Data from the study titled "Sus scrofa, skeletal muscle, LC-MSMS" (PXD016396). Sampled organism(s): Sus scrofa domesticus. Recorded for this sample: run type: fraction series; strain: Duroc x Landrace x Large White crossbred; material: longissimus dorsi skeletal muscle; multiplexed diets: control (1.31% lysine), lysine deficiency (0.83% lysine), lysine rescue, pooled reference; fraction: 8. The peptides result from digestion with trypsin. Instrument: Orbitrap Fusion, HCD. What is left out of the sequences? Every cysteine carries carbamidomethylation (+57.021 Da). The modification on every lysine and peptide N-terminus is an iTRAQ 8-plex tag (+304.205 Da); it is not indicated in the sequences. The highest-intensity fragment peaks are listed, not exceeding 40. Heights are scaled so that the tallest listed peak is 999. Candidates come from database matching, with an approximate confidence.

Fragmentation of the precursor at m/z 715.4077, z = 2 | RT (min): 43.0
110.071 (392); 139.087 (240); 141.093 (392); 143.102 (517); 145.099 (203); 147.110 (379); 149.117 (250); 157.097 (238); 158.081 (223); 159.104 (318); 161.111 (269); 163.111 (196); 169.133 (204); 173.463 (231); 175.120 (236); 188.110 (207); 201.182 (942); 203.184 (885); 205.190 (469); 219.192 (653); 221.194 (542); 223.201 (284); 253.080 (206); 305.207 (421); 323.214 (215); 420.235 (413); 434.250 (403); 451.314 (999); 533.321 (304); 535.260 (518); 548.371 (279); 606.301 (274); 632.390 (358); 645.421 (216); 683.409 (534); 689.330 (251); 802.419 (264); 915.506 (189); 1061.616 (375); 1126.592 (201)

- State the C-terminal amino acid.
  K = lysine.

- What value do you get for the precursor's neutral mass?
  The calculation (m/z − 1.00728) × 2 returns 1428.801 Da.

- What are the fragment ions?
  420.235 b1, 451.314 y1, 535.260 b2, 606.301 b3, 683.409 precursor-CH4SO++, 915.506 b6-CH4SO

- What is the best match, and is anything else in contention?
  1. DDAM[+15.9949]LLK - 0.90
2. DLM[+15.9949]ADLK - 0.05
The evidence is split between these peptides.

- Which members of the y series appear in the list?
  y1.

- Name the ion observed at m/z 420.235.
  m/z 420.235 = b1; the first residue (D), charge 1+.

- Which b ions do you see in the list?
  b1, b2 and b3.

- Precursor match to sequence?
  m/z (calc) = 715.4127; error = -6.9 ppm.